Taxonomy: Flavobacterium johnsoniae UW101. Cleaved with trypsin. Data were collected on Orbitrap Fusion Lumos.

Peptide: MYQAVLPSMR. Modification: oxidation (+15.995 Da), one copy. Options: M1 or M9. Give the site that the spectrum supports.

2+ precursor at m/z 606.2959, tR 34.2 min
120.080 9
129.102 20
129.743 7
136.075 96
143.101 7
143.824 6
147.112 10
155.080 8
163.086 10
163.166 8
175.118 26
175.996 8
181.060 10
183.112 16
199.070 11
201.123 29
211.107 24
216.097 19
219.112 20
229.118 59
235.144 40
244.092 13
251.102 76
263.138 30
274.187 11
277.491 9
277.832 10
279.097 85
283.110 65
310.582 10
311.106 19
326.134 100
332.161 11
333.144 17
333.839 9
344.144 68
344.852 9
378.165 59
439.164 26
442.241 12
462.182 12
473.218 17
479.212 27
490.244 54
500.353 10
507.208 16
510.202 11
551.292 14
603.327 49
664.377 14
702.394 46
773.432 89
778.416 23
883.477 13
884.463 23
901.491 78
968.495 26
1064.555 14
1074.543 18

Answer: M1 (M[Oxidation]YQAVLPSMR). Compatible with y4 at 490.244, y7 at 773.432 and y8 at 901.491: M1. Not compatible: M9.

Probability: 99%
Ion assignments: y1 (175.118), y4 (490.244), y5 (603.327), y6 (702.394), y7 (773.432), y8 (901.491), y9 (1064.555), b2 (311.106), b3 (439.164), b4 (510.202), y4-NH3 (473.218), y8-H2O (883.477), y8-NH3 (884.463), y8-H2O++ (442.241), a2 (283.110), immonium Y (136.075)